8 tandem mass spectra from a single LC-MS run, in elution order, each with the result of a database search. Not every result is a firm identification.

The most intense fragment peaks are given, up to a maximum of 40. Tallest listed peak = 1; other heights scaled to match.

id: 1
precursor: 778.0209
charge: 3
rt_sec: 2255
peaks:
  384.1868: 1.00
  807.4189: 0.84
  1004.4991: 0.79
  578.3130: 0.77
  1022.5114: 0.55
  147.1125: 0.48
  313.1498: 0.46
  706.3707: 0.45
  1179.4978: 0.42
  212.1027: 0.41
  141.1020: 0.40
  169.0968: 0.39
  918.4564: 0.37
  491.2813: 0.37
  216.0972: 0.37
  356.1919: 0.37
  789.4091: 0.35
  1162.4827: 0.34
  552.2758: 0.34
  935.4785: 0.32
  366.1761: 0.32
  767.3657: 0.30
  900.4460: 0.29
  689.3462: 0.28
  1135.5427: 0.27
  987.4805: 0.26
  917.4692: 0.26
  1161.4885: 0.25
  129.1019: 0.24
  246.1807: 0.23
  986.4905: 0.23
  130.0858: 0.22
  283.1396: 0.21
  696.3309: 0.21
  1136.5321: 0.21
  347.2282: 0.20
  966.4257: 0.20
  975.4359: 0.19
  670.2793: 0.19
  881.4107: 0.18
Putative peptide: APNTPASGANGDGSMS(-18.01)QTQSGSTVK
Probability: 0.70
Could also be: APNTPASGANGDGS(-18.01)MSQTQSGSTVK (0.10); APNTPASGANGD(-18.01)GSMSQTQSGSTVK (0.05)
The peaks do not settle the modification site.
Species: Achromobacter lyticus
Assignments for the first candidate:
b4+ 384.1868
y8+ 807.4189
y10+ 1004.4991
y6+ 578.3130
y1+ 147.1125
PNT internal 313.1498
y7+ 706.3707
b14-H2O+ 1179.4978
PN internal 212.1027
a2+ 141.1020
b2+ 169.0968
y9-NH3+ 918.4564
y5+ 491.2813
NT internal 216.0972
a4+ 356.1919
y8-H2O+ 789.4091
b6+ 552.2758
y9+ 935.4785
b4-H2O+ 366.1761
b9+ 767.3657
y7-NH3+ 689.3462
y11+ 1135.5427
y10-NH3+ 987.4805
y9-H2O+ 917.4692
y1-H2O+ 129.1019
y2+ 246.1807
y10-H2O+ 986.4905
y1-NH3+ 130.0858
b3+ 283.1396
b8+ 696.3309
y3+ 347.2282
y21-NH3++ 966.4257
b10+ 881.4107

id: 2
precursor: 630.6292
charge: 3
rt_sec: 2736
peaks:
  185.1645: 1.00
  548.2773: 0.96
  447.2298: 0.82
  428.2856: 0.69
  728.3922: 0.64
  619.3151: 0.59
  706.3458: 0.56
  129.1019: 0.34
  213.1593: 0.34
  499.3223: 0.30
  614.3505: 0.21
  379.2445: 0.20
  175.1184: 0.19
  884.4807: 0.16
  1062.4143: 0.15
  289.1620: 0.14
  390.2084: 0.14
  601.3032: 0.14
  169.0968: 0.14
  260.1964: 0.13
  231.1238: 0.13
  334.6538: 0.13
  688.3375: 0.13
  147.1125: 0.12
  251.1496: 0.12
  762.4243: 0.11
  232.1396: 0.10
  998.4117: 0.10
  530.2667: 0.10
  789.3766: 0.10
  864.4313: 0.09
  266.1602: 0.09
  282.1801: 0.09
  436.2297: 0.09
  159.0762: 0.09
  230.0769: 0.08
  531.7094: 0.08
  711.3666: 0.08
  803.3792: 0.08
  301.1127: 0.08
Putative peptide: KHIC(+45.99)GM(+15.99)TGDGVNDAPALK isolated at M+1
Probability: 0.99
Could also be: n/a
Calculated monoisotopic mass: 1887.8641 Da
Assignments:
y4+ 428.2856
y7+ 728.3922
y1-H2O+ 129.1019
y5+ 499.3223
y6+ 614.3505
b3+ 379.2445
y9+ 884.4807
b10+ 1062.4143
y2+ 260.1964
y1+ 147.1125
b10-CH4SO+ 998.4117
b2+ 266.1602
PAL internal 282.1801
GDG internal 230.0769
b10++ 531.7094
y7-NH3+ 711.3666
NDA internal 301.1127

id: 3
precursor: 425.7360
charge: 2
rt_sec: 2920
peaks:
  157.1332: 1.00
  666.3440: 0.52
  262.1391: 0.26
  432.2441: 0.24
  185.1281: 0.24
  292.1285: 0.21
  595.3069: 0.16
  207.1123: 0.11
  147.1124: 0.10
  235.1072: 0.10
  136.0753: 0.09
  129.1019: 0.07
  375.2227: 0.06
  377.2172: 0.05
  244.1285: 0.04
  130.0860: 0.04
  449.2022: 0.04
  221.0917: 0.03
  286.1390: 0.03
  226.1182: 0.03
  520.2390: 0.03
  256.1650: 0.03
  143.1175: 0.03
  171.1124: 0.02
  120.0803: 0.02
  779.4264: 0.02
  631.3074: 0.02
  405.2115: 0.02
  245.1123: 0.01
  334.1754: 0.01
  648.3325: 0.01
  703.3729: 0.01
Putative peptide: AIAYGLDK
Probability: 0.99
Could also be: n/a
Calculated monoisotopic mass: 849.4596 Da
Assignments:
a2+ 157.1332
y6+ 666.3440
y2+ 262.1391
y4+ 432.2441
b2+ 185.1281
AYG internal 292.1285
y5+ 595.3069
AY-CO internal 207.1123
y1+ 147.1124
AY internal 235.1072
imm Y 136.0753
y1-H2O+ 129.1019
y3+ 375.2227
y2-H2O+ 244.1285
y1-NH3+ 130.0860
YGLD internal 449.2022
YG internal 221.0917
GLD internal 286.1390
b3+ 256.1650
GL-CO internal 143.1175
GL internal 171.1124
y7+ 779.4264
IAYG internal 405.2115
y2-NH3+ 245.1123
YGL internal 334.1754
y6-H2O+ 648.3325

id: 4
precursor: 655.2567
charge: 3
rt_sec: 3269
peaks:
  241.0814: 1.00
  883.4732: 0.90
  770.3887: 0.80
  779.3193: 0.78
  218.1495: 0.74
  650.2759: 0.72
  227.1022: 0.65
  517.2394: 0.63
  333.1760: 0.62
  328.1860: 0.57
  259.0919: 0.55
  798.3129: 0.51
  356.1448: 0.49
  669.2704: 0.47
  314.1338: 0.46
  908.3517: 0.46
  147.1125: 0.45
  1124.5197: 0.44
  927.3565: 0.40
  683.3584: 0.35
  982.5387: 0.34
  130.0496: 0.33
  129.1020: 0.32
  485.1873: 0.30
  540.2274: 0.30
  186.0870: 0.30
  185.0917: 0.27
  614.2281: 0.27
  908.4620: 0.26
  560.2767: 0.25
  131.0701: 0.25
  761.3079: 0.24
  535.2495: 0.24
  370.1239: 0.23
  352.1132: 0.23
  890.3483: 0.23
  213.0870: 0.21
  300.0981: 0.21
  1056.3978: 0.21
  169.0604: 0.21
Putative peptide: SPEPEEEEEEEDW(+15.99)DAK
Probability: 0.85
Could also be: n/a
Calculated monoisotopic mass: 1962.7491 Da
Assignments:
EE-H2O internal 241.0814
y6+ 779.3193
y2+ 218.1495
y5+ 650.2759
PE internal 227.1022
y4-H2O+ 517.2394
y3+ 333.1760
EE internal 259.0919
b7+ 798.3129
EPE internal 356.1448
b6+ 669.2704
b3+ 314.1338
y1+ 147.1125
b8+ 927.3565
y1-H2O+ 129.1020
EPEE internal 485.1873
b5+ 540.2274
b2+ 185.0917
PEEEE internal 614.2281
y6-H2O+ 761.3079
y4+ 535.2495
b9+ 1056.3978

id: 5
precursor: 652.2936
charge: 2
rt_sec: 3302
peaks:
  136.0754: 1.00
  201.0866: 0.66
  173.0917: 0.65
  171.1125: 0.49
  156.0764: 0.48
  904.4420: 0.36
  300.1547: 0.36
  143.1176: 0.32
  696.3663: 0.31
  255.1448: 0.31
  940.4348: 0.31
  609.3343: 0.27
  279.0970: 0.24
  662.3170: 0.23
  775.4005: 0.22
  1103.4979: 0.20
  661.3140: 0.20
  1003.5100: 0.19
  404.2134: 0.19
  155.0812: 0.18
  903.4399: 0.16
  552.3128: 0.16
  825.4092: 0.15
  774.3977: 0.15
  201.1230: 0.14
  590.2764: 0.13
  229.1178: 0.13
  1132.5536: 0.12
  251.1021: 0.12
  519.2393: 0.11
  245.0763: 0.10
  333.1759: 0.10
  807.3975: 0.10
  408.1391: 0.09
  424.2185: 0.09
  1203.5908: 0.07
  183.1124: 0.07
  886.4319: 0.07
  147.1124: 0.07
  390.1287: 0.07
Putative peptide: AEYDESGPSIVH
Probability: 0.99
Could also be: n/a
Calculated monoisotopic mass: 1302.5728 Da
Assignments:
imm Y 136.0754
b2+ 201.0866
a2+ 173.0917
y1+ 156.0764
y7+ 696.3663
y2+ 255.1448
y9+ 940.4348
y6+ 609.3343
YD internal 279.0970
y10+ 1103.4979
GP internal 155.0812
y5+ 552.3128
y8+ 825.4092
SI internal 201.1230
YD-CO internal 251.1021
DE internal 245.0763
y8-H2O+ 807.3975
EYD internal 408.1391
SI-H2O internal 183.1124
EYD-H2O internal 390.1287

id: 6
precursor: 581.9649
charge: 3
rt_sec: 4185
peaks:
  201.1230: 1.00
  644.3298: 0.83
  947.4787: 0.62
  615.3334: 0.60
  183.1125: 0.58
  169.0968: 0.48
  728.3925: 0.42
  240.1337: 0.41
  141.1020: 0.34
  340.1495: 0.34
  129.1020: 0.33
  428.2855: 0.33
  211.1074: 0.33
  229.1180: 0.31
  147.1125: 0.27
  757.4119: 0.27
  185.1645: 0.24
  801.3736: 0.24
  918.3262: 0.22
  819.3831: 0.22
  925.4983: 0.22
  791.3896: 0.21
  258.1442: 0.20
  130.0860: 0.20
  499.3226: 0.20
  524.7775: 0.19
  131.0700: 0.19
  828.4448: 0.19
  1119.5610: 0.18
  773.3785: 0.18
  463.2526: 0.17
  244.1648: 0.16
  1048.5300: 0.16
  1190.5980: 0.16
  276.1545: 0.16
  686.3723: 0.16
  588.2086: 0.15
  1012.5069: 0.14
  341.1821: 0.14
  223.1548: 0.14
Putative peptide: unknown

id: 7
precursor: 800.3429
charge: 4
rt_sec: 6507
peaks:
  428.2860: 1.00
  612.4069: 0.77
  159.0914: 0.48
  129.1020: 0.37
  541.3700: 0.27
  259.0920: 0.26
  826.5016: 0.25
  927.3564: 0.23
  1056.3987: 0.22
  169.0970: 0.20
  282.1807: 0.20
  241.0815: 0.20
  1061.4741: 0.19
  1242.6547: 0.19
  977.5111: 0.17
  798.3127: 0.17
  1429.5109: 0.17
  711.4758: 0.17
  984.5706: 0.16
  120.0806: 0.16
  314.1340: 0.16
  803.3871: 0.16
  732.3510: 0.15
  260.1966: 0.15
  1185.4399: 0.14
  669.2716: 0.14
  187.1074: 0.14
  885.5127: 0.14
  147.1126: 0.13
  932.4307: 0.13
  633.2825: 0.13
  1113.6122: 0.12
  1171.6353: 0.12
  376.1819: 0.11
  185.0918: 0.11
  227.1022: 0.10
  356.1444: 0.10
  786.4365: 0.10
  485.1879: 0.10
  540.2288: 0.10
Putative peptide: SPEPEEEEEEEDWDAKS(+79.97)FEDVALPAIK
Probability: 0.65
Could also be: n/a
Assignments:
y4+ 428.2860
y6+ 612.4069
imm W 159.0914
y1-H2O+ 129.1020
y5+ 541.3700
EE internal 259.0920
y8+ 826.5016
b8+ 927.3564
b9+ 1056.3987
PA internal 169.0970
ALP internal 282.1807
EE-H2O internal 241.0815
b7+ 798.3127
b12+ 1429.5109
y7+ 711.4758
imm F 120.0806
b3+ 314.1340
y2+ 260.1966
b10+ 1185.4399
b6+ 669.2716
y1+ 147.1126
y11-H3PO4+ 1171.6353
b2+ 185.0918
PE internal 227.1022
EPE internal 356.1444
EPEE internal 485.1879
b5+ 540.2288

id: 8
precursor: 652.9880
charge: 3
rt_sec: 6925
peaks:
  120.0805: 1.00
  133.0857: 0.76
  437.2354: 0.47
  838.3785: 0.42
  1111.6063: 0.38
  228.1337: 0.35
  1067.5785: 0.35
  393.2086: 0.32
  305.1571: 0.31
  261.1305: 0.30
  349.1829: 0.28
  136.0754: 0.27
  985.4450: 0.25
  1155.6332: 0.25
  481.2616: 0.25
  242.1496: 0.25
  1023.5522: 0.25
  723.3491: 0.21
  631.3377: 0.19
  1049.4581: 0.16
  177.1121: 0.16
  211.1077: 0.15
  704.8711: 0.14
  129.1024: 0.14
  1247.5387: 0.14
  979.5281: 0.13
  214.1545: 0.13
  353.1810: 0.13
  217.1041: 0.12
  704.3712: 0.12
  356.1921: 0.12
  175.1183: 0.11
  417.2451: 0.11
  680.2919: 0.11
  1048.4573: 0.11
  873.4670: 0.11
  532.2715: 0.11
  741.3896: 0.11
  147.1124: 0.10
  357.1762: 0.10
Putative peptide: VQQLLQDFFN(+0.98)GKELC(+45.99)K
Probability: 0.90
Could also be: n/a
Calculated monoisotopic mass: 1955.9485 Da
Assignments:
imm F 120.0805
y7+ 838.3785
b2+ 228.1337
y8+ 985.4450
y6+ 723.3491
b2-NH3+ 211.1077
y1-H2O+ 129.1024
y10+ 1247.5387
b3+ 356.1921
y1+ 147.1124
LQD internal 357.1762

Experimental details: The sample was obtained from Marchantia polymorpha. The protein sample was treated with trypsin for digestion. Mass spectrometer: Orbitrap Exploris 480. Fragmentation method: HCD.